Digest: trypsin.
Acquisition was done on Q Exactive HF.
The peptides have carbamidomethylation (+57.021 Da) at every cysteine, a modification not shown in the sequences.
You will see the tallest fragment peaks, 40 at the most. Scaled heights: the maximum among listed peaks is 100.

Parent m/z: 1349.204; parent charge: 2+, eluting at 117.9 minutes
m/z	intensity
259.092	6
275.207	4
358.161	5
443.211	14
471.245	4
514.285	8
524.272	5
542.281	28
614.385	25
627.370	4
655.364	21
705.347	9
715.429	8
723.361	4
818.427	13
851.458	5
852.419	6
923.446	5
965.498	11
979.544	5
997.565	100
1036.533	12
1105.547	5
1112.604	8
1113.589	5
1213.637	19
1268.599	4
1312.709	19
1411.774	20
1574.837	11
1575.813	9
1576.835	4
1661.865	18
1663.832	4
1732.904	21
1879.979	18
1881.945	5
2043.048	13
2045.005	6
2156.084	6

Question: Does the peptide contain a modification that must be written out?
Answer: No reportable modification.

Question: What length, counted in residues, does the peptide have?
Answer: Peptide length = 24 residues.

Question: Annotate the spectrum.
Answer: internal EE 259.092, y2+ 275.207, internal EEV 358.161, b4+ 443.211, internal LEEV 471.245, a5+ 514.285, b5-H2O+ 524.272, b5+ 542.281, y5+ 614.385, a6+ 627.370, b6+ 655.364, y6+ 715.429, b7+ 818.427, b8+ 965.498, y9+ 997.565, b9+ 1036.533, b10-H2O+ 1105.547, y11+ 1213.637, y12+ 1312.709, y13+ 1411.774, y14+ 1574.837, y15+ 1661.865, y16+ 1732.904, y17+ 1879.979, y18+ 2043.048

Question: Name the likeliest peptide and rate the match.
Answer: ALEEVIYFASYVVTDPANTPLEKK
ID confidence: high